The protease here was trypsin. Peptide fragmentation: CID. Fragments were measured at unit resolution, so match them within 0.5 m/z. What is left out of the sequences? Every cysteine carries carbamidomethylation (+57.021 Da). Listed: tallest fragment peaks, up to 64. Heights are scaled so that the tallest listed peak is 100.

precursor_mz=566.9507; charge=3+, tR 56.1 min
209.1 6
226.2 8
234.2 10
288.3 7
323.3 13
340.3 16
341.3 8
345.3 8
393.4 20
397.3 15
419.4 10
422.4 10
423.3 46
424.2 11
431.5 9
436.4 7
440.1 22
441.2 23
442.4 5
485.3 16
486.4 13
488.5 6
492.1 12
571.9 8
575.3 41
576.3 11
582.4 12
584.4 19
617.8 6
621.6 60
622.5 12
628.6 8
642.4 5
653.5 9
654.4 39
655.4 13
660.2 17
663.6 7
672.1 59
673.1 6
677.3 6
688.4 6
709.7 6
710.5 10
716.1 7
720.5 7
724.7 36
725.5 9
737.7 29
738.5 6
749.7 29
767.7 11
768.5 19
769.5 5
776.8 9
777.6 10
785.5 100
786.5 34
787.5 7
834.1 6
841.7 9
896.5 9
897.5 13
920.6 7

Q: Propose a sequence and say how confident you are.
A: QPMTVDNKPLPDESK
Estimated confidence: 99%

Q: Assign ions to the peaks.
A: y2 234.2 | y5 575.3 | y5++ 288.3 | y6 688.4 | y7 785.5 | y7++ 393.4 | y10++ 571.9 | y11++ 621.6 | y12++ 672.1 | y13++ 737.7 | y13+++ 492.1 | b2 226.2 | b2-NH3 209.1 | b3-NH3 340.3 | b4-NH3 441.2 | b6-H2O 654.4 | b13-H2O++ 724.7 | b8-H2O or y8-NH3 896.5 | y5 isotope 576.3 | b6-H2O isotope 655.4

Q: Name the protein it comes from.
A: Uncharacterized protein (B9G79_04000, A0A1Z3N5P7, Bdellovibrio bacteriovorus), residues 482 to 496.

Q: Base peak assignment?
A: m/z 785.5 is identified as y7, representing the last 7 residues (PLPDESK), charge 1+.

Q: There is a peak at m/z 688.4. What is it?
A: m/z 688.4: y6, the last 6 residues (LPDESK), charge 1+.